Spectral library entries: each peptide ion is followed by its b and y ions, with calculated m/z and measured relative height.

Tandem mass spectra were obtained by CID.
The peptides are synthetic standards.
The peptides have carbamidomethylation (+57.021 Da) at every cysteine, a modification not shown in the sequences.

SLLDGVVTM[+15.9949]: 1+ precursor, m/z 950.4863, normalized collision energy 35
[
(267.101 4) (y2)
(314.207 2) (b3)
(366.169 18) (y3)
(429.234 9) (b4)
(465.238 5) (y4)
(486.256 5) (b5)
(522.259 23) (y5)
(585.324 65) (b6)
(637.286 16) (y6)
(684.393 100) (b7)
(750.370 32) (y7)
(785.440 63) (b8)
]

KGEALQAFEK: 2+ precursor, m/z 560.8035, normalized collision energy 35
[
(186.124 3) (b2)
(276.155 7) (y2)
(315.166 3) (b3)
(349.695 2) (b7^2)
(368.205 2) (y6^2)
(386.203 4) (b4)
(423.224 14) (y3)
(468.245 1) (y8^2)
(494.261 16) (y4)
(496.756 1) (y9^2)
(499.287 9) (b5)
(622.320 14) (y5)
(627.346 7) (b6)
(698.383 13) (b7)
(735.404 17) (y6)
(806.441 22) (y7)
(845.452 22) (b8)
(935.483 17) (y8)
(974.494 39) (b9)
(992.505 100) (y9)
]

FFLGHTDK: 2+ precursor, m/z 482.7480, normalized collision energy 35
[
(262.140 2) (y2)
(295.144 34) (b2)
(335.680 5) (y6^2)
(363.187 6) (y3)
(408.228 5) (b3)
(409.695 10) (b7^2)
(465.250 4) (b4)
(500.246 4) (y4)
(557.268 37) (y5)
(602.309 3) (b5)
(670.352 100) (y6)
(703.356 2) (b6)
(817.420 7) (y7)
(818.383 9) (b7)
]

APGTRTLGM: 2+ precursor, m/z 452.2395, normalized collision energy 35
[
(150.058 3) (y1)
(169.097 4) (b2)
(207.080 5) (y2)
(349.203 4) (b7^2)
(368.195 4) (y7^2)
(377.714 3) (b8^2)
(416.721 100) (y8^2)
(421.212 2) (y4)
(483.267 2) (b5)
(577.313 3) (y5)
(584.315 2) (b6)
(678.360 2) (y6)
(697.399 9) (b7)
(735.382 24) (y7)
(754.421 5) (b8)
(832.435 2) (y8)
]

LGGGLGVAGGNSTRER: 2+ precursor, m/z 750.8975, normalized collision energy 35
[
(285.156 18) (b4)
(304.162 11) (y2)
(398.240 7) (b5)
(438.718 7) (y8^2)
(455.261 11) (b6)
(460.263 4) (y3)
(474.236 14) (y9^2)
(523.771 14) (y10^2)
(552.281 32) (y11^2)
(554.330 14) (b7)
(561.310 7) (y4)
(608.823 21) (y12^2)
(625.367 14) (b8)
(637.334 29) (y13^2)
(648.342 14) (y5)
(663.842 7) (b15^2)
(665.845 43) (y14^2)
(682.388 4) (b9)
(694.355 39) (y15^2)
(819.407 11) (y7)
(853.453 4) (b11)
(876.428 29) (y8)
(947.465 39) (y9)
(1046.534 4) (y10)
(1103.555 11) (y11)
(1197.633 18) (b14)
(1326.676 100) (b15)
]

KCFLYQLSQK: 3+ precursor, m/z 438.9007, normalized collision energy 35
[
(147.113 4) (y1)
(238.147 9) (y4^2)
(275.171 6) (y2)
(289.133 8) (b2)
(302.177 26) (y5^2)
(356.678 40) (b5^2)
(362.203 54) (y3)
(383.708 17) (y6^2)
(420.707 95) (b6^2)
(475.287 100) (y4)
(477.249 42) (b7^2)
(513.785 2) (y8^2)
(520.765 5) (b8^2)
(549.285 69) (b4)
(584.795 14) (b9^2)
(593.800 3) (y9^2)
(603.346 44) (y5)
(712.349 30) (b5)
(766.409 3) (y6)
(840.407 11) (b6)
]

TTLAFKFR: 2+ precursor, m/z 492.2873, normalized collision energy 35
[
(175.119 21) (y1)
(203.103 11) (b2)
(299.179 7) (y4^2)
(316.187 9) (b3)
(322.187 23) (y2)
(331.697 2) (b6^2)
(334.698 9) (y5^2)
(387.224 12) (b4)
(391.240 100) (y6^2)
(405.231 2) (b7^2)
(441.763 29) (y7^2)
(450.282 27) (y3)
(534.292 4) (b5)
(597.351 64) (y4)
(662.387 3) (b6)
(668.388 61) (y5)
(781.472 44) (y6)
(809.456 9) (b7)
]

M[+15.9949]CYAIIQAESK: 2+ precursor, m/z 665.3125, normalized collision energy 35
[
(234.145 11) (y2)
(308.073 28) (b2)
(363.187 7) (y3)
(394.729 3) (y7^2)
(434.225 31) (y4)
(471.137 55) (b3)
(511.779 1) (y9^2)
(542.174 43) (b4)
(562.283 48) (y5)
(591.795 8) (y10^2)
(655.258 42) (b5)
(675.367 100) (y6)
(768.342 25) (b6)
(788.451 66) (y7)
(859.488 93) (y8)
(896.400 12) (b7)
(967.438 8) (b8)
(1022.552 70) (y9)
(1096.480 13) (b9)
(1182.582 7) (y10)
(1183.512 6) (b10)
]

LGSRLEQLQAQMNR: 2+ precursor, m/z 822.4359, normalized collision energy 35
[
(258.145 4) (b3)
(289.162 11) (y2)
(392.719 3) (b7^2)
(414.246 22) (b4)
(420.202 18) (y3)
(430.724 3) (y7^2)
(449.261 4) (b8^2)
(494.753 3) (y8^2)
(513.291 7) (b9^2)
(527.330 12) (b5)
(548.261 15) (y4)
(548.809 7) (b10^2)
(559.275 4) (y9^2)
(612.838 5) (b11^2)
(615.817 3) (y10^2)
(619.298 42) (y5)
(656.373 84) (b6)
(678.359 4) (b12^2)
(693.867 10) (y11^2)
(735.380 4) (b13^2)
(737.383 27) (y12^2)
(747.357 59) (y6)
(765.894 11) (y13^2)
(784.431 30) (b7)
(860.441 40) (y7)
(897.515 27) (b8)
(988.499 100) (y8)
(1025.574 47) (b9)
(1096.611 36) (b10)
(1117.542 53) (y9)
(1224.670 32) (b11)
(1230.626 49) (y10)
(1355.710 15) (b12)
(1469.753 33) (b13)
]

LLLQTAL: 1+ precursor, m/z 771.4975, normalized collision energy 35
[
(227.175 2) (b2)
(340.259 2) (b3)
(432.245 7) (y4)
(468.318 10) (b4)
(545.329 11) (y5)
(569.366 21) (b5)
(640.403 100) (b6)
(658.413 1) (y6)
]

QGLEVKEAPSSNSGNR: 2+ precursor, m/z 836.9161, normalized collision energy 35
[
(428.214 7) (b4)
(433.215 5) (y4)
(509.731 7) (y10^2)
(527.282 5) (b5)
(547.258 2) (y5)
(573.779 5) (y11^2)
(623.313 29) (y12^2)
(634.290 5) (y6)
(655.377 5) (b6)
(687.834 2) (y13^2)
(692.839 2) (b14^2)
(721.322 5) (y7)
(744.376 9) (y14^2)
(749.860 11) (b15^2)
(772.887 11) (y15^2)
(784.420 9) (b7)
(818.375 100) (y8)
(855.457 18) (b8)
(889.412 69) (y9)
(1018.455 58) (y10)
(1146.550 35) (y11)
(1245.618 16) (y12)
(1374.661 4) (y13)
]

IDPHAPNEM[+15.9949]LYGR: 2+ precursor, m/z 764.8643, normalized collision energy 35
[
(534.267 2) (b5)
(602.282 2) (y10^2)
(650.809 100) (y11^2)
(995.461 10) (y8)
(1066.499 6) (y9)
]